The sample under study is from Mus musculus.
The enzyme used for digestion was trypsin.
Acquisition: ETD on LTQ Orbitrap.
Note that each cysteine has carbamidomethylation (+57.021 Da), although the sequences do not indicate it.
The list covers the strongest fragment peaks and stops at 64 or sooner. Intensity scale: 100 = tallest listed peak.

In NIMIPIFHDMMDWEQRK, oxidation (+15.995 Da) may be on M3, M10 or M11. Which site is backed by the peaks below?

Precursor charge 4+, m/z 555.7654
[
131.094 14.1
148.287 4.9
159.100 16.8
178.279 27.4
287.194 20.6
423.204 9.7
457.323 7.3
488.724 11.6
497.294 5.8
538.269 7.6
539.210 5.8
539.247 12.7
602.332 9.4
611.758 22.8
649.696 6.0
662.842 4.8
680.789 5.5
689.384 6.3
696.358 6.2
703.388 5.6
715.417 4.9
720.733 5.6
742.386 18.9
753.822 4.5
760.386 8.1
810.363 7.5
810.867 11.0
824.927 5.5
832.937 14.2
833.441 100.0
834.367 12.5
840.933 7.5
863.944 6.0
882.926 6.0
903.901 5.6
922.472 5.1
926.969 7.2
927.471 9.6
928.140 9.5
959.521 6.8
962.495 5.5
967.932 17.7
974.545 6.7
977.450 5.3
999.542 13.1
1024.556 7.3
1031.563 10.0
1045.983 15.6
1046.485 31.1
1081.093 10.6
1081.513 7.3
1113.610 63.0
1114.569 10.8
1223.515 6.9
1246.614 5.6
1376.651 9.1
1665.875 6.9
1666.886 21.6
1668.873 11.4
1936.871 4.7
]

The modification is placed on M3, which gives NIM(+15.99)IPIFHDMMDWEQRK. For z9 2+ at 611.758, c8 at 999.542 and c9 at 1114.569, M3 gives a match and placement on M10 gives none. Ion evidence (z7 2+ at 488.724, z9 2+ at 611.758 and c8 at 999.542) fits M3, not M11.

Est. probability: 0.99
Identified fragments: 131.094 [z1] | 287.194 [z2] | 423.204 [z6 2+] | 488.724 [z7 2+] | 602.332 [c5] | 611.758 [z9 2+] | 715.417 [c6] | 753.822 [z11 2+] | 810.363 [z12 2+] | 810.867 [z12 2+ iso1] | 903.901 [c14 2+] | 967.932 [c15 2+] | 977.450 [z7+H] | 999.542 [c8] | 1045.983 [c16 2+] | 1046.485 [c16 2+ iso1] | 1114.569 [c9] | 1223.515 [z9+H] | 1376.651 [c11]